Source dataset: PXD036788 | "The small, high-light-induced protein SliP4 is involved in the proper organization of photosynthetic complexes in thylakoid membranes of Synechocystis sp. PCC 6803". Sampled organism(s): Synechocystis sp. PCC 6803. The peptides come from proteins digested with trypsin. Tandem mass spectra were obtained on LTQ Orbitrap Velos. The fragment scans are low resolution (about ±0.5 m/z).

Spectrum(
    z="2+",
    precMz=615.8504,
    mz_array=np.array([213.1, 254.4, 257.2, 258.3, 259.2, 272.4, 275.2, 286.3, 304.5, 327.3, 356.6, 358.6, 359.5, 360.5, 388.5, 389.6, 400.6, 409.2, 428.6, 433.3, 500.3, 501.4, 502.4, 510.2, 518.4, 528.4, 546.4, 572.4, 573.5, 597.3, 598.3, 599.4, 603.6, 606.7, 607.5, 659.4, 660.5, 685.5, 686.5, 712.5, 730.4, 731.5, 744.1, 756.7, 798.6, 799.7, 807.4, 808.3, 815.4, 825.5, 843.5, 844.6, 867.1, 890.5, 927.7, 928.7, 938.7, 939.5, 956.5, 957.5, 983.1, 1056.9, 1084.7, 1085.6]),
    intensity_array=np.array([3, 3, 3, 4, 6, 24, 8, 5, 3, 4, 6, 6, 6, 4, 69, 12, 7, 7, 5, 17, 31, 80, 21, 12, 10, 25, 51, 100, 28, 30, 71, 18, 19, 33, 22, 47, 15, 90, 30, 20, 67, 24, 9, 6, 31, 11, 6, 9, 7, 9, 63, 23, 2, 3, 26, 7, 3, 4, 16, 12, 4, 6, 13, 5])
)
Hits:
1. SSEEIIAILQK (very strong)
Formula: C54H95N13O19 | Mass error: -0.4 ppm | Matched intensity: 65% | Bond coverage: 8 of 10 | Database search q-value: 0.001 | From protein: Protein GrpE (grpE, Q59978) | Protein positions: 67-77 | Species: Synechocystis sp. | Neutral mass: 1229.686 Da
Explained peaks: y2-H2O (257.2); y2 (275.2); b4 (433.3); y4 (501.4); y4 iso1 (502.4); b5 (546.4); y5 (572.4); y5 iso1 (573.5); prec-H2O++ (606.7); b6 (659.4); b6 iso1 (660.5); y6 (685.5); y6 iso1 (686.5); b7-H2O (712.5); b7 (730.4); b7 iso1 (731.5); y7 (798.6); y7 iso1 (799.7); a8 (815.4); b8-H2O (825.5); b8 (843.5); b8 iso1 (844.6); y8 (927.7); y8 iso1 (928.7); b9-H2O (938.7); b9-NH3 (939.5); b9 (956.5); b9 iso1 (957.5); b10 (1084.7); b10 iso1 (1085.6)